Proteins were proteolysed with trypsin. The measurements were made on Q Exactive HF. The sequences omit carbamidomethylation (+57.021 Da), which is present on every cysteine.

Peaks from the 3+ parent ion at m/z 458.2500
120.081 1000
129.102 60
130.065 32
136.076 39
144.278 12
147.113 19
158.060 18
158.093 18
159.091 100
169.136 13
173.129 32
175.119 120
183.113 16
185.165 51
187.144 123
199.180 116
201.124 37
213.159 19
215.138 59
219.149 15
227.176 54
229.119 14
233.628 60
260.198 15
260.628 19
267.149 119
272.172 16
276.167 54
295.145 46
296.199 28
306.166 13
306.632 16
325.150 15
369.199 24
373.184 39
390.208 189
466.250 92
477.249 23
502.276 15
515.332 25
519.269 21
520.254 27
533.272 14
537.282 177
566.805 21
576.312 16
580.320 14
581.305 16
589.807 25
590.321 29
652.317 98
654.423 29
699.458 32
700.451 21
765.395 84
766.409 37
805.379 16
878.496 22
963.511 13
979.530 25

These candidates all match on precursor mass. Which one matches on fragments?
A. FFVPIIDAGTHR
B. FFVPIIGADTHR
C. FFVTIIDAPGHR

It is C, FFVTIIDAPGHR.

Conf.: 0.99
Ion assignments: 120.081 [imm(F)] | 158.093 [y1-NH3] | 173.129 [VT-CO internal] | 175.119 [y1] | 183.113 [VT-H2O internal] | 187.144 [TI-CO internal] | 199.180 [II-CO internal] | 201.124 [VT internal] | 215.138 [TI internal] | 227.176 [II internal] | 229.119 [ID internal] | 233.628 [y4^2] | 267.149 [a2] | 295.145 [b2] | 369.199 [y3] | 466.250 [y4] | 477.249 [b4-H2O] | 520.254 [y5-NH3] | 537.282 [y5] | 652.317 [y6] | 765.395 [y7] | 878.496 [y8] | 979.530 [y9]